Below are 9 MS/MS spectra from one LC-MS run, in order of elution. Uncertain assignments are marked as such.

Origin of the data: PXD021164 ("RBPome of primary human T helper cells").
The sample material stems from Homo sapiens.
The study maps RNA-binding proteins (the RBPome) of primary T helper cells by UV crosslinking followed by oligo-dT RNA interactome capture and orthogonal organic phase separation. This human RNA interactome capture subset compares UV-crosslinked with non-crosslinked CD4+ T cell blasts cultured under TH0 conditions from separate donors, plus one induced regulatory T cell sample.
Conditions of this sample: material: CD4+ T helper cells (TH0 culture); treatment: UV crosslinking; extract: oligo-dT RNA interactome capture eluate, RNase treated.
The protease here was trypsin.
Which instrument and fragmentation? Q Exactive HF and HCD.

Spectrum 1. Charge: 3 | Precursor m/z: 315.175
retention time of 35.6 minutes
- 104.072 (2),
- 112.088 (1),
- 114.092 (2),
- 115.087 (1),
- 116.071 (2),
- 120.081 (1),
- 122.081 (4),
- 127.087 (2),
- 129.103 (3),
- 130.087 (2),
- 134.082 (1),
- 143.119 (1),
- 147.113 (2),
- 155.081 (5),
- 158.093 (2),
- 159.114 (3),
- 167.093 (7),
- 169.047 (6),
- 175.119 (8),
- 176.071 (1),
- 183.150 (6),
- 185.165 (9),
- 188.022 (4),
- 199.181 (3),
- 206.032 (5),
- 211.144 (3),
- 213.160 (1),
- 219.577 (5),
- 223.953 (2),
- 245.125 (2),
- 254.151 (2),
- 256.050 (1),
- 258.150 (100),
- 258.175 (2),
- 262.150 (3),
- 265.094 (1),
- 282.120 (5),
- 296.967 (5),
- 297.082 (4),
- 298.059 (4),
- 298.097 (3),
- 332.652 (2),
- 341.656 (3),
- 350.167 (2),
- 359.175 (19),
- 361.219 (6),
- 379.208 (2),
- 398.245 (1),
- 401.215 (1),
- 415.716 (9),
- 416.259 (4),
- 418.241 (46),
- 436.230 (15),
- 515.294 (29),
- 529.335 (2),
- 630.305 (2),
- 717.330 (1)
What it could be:
* ILSH[Carbamidomethyl]GGFR 0.75
Observed mass: 942.503 Da
Ions assigned: 175.119 y1 | 379.208 y3 | 436.230 y4 | 630.305 y5 | 359.175 y6^2+ | 415.716 y7^2+ | 158.093 y1-NH3 | 350.167 y6-H2O^2+ | 199.181 a2 | 112.088 imm R-NH3 | 120.081 imm F

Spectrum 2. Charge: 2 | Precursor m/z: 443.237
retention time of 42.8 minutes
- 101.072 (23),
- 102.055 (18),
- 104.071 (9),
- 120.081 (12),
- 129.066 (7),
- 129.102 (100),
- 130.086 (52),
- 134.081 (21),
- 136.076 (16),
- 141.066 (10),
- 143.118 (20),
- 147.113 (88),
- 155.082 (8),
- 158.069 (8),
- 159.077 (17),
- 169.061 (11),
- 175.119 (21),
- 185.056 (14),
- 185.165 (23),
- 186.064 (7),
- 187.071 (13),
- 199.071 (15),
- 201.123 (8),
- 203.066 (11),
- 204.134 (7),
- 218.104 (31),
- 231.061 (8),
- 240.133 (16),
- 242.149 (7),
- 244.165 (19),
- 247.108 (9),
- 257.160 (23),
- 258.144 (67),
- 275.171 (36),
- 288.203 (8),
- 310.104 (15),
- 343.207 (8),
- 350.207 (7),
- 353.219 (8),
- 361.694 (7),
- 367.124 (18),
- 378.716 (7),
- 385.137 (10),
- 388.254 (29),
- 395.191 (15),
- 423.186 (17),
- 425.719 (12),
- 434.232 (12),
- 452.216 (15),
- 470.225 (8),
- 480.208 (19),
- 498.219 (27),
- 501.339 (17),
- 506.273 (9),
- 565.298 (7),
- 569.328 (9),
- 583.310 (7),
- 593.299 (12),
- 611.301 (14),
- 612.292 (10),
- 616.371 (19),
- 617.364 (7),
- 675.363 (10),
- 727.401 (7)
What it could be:
* GET[Dehydrated]DLIQK 0.75
* GETD[Dehydrated]LIQK 0.10
The doubt is over which residue is modified.
Observed mass: 884.459 Da
Ions assigned, taking the likeliest candidate: 147.113 y1 | 275.171 y2 | 388.254 y3 | 501.339 y4 | 616.371 y5 | 350.207 y6^2+ | 187.071 b2 | 385.137 b4 | 498.219 b5 | 611.301 b6 | 129.102 y1-H2O | 130.086 y1-NH3 | 257.160 y2-H2O | 258.144 y2-NH3 | 169.061 b2-H2O | 367.124 b4-H2O | 480.208 b5-H2O | 593.299 b6-H2O | 159.077 a2 | 470.225 a5 | 583.310 a6 | 434.232 prec-H2O^2+ | 199.071 T[Dehydrated]D internal | 242.149 IQ internal | 101.072 imm Q | 102.055 imm E

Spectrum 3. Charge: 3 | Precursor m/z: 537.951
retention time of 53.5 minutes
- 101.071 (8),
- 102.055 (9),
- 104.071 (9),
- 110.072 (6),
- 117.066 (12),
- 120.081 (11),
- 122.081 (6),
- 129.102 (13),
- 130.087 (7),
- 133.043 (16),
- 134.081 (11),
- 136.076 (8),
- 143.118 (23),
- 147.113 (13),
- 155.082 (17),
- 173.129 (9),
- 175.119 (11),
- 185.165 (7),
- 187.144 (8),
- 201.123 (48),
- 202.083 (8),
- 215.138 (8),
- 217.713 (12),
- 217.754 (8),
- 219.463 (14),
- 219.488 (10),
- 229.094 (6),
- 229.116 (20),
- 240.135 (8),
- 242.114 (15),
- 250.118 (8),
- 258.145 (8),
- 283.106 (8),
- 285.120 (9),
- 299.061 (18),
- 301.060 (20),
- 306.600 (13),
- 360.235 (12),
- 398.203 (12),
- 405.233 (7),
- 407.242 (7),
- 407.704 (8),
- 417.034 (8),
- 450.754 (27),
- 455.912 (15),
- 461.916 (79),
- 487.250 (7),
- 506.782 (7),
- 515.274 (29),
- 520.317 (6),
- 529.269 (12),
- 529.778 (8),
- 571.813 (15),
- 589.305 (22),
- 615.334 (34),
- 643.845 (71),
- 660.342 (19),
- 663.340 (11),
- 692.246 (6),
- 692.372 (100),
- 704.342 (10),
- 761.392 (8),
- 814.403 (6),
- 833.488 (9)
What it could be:
* VEPGSLESSPGLGR[Methyl]GR 0.80
Observed mass: 1610.831 Da
Ions assigned: 175.119 y1 | 407.242 y8^2+ | 450.754 y9^2+ | 515.274 y10^2+ | 571.813 y11^2+ | 615.334 y12^2+ | 643.845 y13^2+ | 692.372 y14^2+ | 461.916 y14^3+ | 229.116 b2 | 201.123 a2 | 240.135 GSL-H2O internal | 242.114 PGS internal | 258.145 GSL internal | 102.055 imm E

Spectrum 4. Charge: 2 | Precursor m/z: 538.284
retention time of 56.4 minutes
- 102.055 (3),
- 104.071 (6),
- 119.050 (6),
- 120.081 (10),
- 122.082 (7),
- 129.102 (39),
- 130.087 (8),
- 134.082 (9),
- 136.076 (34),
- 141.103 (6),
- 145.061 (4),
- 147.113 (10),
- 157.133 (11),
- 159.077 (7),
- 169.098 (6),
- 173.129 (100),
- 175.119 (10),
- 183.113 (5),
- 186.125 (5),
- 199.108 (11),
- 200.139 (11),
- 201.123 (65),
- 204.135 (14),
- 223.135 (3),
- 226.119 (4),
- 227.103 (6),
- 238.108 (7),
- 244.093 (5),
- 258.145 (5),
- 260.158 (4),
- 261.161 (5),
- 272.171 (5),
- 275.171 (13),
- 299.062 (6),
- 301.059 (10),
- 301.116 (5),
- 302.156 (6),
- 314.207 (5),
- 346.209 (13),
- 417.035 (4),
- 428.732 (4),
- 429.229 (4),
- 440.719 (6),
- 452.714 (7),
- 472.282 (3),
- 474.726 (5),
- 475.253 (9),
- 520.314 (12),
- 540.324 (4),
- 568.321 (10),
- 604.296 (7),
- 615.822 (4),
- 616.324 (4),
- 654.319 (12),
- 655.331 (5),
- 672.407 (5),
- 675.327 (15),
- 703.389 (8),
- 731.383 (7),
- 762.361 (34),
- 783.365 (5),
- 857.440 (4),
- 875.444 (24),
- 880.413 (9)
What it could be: none found
Observed mass: 1074.553 Da

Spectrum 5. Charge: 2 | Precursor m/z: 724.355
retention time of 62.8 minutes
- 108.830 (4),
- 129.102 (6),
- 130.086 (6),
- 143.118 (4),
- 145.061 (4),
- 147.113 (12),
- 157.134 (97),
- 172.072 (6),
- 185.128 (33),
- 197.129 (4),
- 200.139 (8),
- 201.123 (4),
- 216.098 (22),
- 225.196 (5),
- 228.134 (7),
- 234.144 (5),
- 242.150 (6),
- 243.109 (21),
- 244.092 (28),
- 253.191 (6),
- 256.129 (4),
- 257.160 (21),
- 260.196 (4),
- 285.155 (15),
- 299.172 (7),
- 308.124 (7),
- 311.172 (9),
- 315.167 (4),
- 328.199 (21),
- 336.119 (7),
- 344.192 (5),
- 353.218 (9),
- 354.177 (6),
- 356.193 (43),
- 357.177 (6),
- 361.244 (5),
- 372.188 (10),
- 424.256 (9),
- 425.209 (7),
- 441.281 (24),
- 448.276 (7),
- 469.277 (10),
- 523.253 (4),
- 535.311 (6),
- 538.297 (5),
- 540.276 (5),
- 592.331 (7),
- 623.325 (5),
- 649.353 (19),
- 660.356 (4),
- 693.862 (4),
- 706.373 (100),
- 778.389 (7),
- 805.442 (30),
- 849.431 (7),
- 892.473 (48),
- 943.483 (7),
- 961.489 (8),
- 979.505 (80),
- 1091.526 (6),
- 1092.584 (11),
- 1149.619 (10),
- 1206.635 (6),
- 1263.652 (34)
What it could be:
* [Carbamidomethyl]-DALNQATSQVESK 0.25
* D[Carbamidomethyl]ALNQATSQVESK 0.15
The doubt is over which residue is modified.
Observed mass: 1446.695 Da
Ions assigned, taking the likeliest candidate: 147.113 y1 | 234.144 y2 | 778.389 y7 | 849.431 y8 | 1091.526 y10 | 244.092 b2 | 357.177 b3 | 129.102 y1-H2O | 130.086 y1-NH3 | 145.061 a1 | 216.098 a2

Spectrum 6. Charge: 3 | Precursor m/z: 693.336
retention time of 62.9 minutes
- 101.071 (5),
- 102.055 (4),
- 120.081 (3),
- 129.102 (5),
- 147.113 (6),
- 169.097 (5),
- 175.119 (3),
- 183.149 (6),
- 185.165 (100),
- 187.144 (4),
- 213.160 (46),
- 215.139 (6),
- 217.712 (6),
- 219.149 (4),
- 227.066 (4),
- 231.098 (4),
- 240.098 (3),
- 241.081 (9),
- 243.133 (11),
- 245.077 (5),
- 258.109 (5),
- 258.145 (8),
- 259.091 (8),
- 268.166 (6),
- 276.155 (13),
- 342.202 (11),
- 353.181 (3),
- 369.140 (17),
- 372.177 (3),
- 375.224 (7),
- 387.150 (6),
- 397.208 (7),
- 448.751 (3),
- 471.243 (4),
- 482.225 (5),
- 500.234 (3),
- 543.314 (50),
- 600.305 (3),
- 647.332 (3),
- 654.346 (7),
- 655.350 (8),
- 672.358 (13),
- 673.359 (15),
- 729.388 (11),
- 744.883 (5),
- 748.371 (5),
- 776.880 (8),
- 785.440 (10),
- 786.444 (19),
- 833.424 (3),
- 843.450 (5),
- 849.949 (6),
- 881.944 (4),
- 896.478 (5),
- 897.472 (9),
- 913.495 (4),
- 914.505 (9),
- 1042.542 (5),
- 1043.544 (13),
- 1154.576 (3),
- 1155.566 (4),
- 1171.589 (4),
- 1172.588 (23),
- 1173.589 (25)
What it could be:
* EDAPIGPH[Carbamidomethyl]LQSM[Oxidation]PSEQIR 0.35
Observed mass: 2076.986 Da
Ions assigned: 175.119 y1 | 729.388 y6 | 482.225 y8^2+ | 748.371 y12^2+ | 776.880 y13^2+ | 833.424 y14^2+ | 881.944 y15^2+ | 245.077 b2 | 744.883 y13-CH4SO^2+ | 849.949 y15-CH4SO^2+ | 227.066 b2-H2O | 102.055 a1 | 101.071 imm Q

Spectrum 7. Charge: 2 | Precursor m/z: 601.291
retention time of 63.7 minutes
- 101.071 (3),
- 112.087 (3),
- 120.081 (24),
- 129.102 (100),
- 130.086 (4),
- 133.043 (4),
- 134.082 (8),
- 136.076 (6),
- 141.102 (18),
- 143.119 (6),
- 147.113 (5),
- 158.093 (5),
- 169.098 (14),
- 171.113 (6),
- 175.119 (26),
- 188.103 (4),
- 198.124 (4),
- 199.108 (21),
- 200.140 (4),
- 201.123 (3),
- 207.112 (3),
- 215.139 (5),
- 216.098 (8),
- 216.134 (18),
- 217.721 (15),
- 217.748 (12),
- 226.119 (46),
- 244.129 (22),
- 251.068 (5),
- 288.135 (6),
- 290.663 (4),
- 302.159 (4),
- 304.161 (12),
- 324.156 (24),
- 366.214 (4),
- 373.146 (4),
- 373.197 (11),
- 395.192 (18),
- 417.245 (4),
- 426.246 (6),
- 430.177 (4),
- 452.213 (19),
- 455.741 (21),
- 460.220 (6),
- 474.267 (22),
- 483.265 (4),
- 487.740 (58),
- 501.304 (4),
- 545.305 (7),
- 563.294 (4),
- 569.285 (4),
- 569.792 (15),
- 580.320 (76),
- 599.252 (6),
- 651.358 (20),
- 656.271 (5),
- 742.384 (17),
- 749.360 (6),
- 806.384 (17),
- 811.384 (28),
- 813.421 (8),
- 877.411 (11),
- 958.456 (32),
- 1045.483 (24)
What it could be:
* [Carbamidomethyl]-VSFC[Carbamidomethyl]APGPPGR 0.90
Observed mass: 1200.567 Da
Ions assigned: 175.119 y1 | 426.246 y4 | 483.265 y5 | 580.320 y6 | 290.663 y6^2+ | 651.358 y7 | 811.384 y8 | 958.456 y9 | 1045.483 y10 | 244.129 b2 | 158.093 y1-NH3 | 563.294 y6-NH3 | 226.119 b2-H2O | 129.102 a1 | 216.134 a2 | 141.102 AP-CO internal | 169.098 AP internal | 112.087 imm R-NH3 | 120.081 imm F | 133.043 imm C(cam)

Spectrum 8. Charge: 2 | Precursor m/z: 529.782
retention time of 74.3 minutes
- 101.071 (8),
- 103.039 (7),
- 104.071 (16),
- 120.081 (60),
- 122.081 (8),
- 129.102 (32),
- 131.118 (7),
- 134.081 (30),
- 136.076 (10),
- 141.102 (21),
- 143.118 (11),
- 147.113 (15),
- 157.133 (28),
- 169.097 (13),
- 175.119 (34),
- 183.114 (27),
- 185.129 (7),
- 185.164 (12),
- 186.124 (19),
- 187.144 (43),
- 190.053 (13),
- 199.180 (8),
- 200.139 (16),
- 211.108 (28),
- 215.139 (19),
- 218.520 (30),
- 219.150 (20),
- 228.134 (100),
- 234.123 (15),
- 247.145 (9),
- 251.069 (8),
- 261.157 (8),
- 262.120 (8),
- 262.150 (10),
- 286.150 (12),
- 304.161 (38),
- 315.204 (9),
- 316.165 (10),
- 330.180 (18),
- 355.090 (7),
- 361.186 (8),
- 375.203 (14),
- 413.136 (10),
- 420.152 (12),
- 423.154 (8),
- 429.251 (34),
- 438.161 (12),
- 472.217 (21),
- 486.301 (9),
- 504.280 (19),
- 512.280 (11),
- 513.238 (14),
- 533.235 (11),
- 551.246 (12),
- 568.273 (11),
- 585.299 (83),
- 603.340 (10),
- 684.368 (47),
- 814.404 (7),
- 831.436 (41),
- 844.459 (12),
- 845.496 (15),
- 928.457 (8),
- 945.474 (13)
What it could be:
* INFVID[Dehydrated]NNK 0.85
Observed mass: 1057.549 Da
Ions assigned: 147.113 y1 | 261.157 y2 | 472.217 y4 | 585.299 y5 | 831.436 y7 | 945.474 y8 | 228.134 b2 | 375.203 b3 | 684.368 b6 | 129.102 y1-H2O | 568.273 y5-NH3 | 814.404 y7-NH3 | 928.457 y8-NH3 | 211.108 b2-NH3 | 200.139 a2 | 361.186 NFV internal | 120.081 imm F

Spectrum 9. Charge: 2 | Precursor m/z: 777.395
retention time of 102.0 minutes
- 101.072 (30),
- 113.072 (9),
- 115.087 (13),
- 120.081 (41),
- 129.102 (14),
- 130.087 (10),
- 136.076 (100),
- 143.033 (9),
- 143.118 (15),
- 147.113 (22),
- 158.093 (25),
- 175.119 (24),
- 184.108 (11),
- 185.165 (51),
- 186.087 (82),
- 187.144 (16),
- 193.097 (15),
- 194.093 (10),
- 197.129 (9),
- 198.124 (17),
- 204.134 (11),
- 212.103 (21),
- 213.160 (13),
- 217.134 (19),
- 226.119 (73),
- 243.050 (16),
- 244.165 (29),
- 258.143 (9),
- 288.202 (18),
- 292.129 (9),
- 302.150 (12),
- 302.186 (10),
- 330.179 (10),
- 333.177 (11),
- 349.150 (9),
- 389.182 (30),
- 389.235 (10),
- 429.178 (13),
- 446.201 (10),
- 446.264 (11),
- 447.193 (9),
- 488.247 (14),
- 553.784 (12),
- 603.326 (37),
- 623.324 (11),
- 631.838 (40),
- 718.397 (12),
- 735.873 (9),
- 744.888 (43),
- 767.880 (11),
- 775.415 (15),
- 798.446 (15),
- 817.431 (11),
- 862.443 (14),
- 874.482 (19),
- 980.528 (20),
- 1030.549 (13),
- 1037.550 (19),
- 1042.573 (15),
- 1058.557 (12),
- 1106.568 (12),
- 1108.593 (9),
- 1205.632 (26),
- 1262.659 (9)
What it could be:
* [Carbamidomethyl]-AGYPQYVSEILEK 0.60
* AGYPQYVSEILE[Carbamidomethyl]K 0.10
The doubt is over which residue is modified.
Observed mass: 1552.775 Da
Ions assigned, taking the likeliest candidate: 147.113 y1 | 389.235 y3 | 718.397 y6 | 980.528 y8 | 1108.593 y9 | 1205.632 y10 | 603.326 y10^2+ | 186.087 b2 | 349.150 b3 | 446.201 b4 | 129.102 y1-H2O | 130.087 y1-NH3 | 258.143 y2-H2O | 101.072 a1 | 158.093 a2 | 389.182 YPQ internal | 488.247 PQYV internal | 136.076 imm Y